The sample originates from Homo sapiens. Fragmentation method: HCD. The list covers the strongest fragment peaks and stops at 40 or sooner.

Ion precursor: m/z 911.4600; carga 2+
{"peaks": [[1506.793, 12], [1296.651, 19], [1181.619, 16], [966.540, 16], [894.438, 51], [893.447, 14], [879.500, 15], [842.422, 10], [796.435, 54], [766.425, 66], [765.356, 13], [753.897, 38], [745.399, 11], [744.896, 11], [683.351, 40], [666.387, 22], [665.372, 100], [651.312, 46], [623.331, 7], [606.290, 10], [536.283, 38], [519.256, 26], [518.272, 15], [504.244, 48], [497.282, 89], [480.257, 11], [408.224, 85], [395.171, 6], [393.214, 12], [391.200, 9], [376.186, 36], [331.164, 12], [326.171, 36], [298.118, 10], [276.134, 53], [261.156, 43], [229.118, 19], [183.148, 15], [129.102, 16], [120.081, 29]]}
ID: EWPIDGGTSLTPAPPQR
P(correct): 99%
Other possibilities: none
Chemical formula: C81H124N22O26
Theoretical neutral mass: 1820.9057 Da
Explained intensity: 39%
Cleavages seen: 8 of 16
Protein's organism: Homo sapiens
Neutral mass: 1820.905 Da
Order taken from the database: E1-W2, P3-I4, G6-T8, P12-A13, P14-R17
Interpreted peaks: b2-18 = 298.118; int(PID) = 326.171; b3-18 = 395.171; y4-17 = 480.257; y4 = 497.282; y6 = 665.372; y15-18^2 = 744.896; y15-17^2 = 745.399; y15^2 = 753.897; y7 = 766.425; y8 = 879.500; y9 = 966.540; y12 = 1181.619; y13 = 1296.651; y15 = 1506.793